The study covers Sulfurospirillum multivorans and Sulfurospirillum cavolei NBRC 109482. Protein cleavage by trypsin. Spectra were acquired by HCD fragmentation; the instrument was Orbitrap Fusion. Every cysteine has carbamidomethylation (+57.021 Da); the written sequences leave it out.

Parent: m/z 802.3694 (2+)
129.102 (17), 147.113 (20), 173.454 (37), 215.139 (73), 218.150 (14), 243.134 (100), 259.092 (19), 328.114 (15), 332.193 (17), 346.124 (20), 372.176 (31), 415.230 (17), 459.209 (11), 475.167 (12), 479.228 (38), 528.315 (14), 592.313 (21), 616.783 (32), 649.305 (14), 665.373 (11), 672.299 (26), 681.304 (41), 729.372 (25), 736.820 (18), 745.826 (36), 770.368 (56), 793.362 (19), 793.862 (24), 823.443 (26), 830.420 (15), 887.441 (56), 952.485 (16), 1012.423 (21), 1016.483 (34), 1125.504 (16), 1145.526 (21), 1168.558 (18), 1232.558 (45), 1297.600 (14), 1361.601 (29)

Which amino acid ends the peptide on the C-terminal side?
Lysine (K).

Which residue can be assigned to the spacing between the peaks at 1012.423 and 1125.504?
The gap equals 113.081 and corresponds to leucine or isoleucine (L/I), which has a residue mass of 113.084.

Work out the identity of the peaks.
- 147.11: y1
- 218.15: y2
- 332.19: y3
- 479.23: y4
- 592.31: y5
- 729.37: y6
- 830.42: y7
- 887.44: y8
- 1016.48: y9
- 1145.53: y10
- 1232.56: y11
- 616.78: y11^2+
- 1361.60: y12
- 681.30: y12^2+
- 745.83: y13^2+
- 243.13: b2
- 372.18: b3
- 459.21: b4
- 1012.42: b9
- 1125.50: b10
- 129.10: y1-18
- 415.23: y4-64
- 528.32: y5-64
- 665.37: y6-64
- 823.44: y8-64
- 952.49: y9-64
- 1168.56: y11-64
- 1297.60: y12-64
- 649.31: y12-64^2+
- 672.30: y12-18^2+
- 736.82: y13-18^2+
- 215.14: a2
- 770.37: parent-64^2+
- 793.36: parent-18^2+
- 259.09: internal EE
- 328.11: internal EES-18
- 346.12: internal EES
- 475.17: internal EESE
- 793.86: parent-18^2+ iso1

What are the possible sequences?
IEESEEGTHIM[+15.9949]NAK (0.99)

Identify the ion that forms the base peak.
The ion b2 accounts for m/z 243.134: the first 2 residues (IE), charge 1+.

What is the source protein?
Peptidase, U32 family (SMUL_2299, A0AA86APS6, Sulfurospirillum multivorans), residues 217 to 230.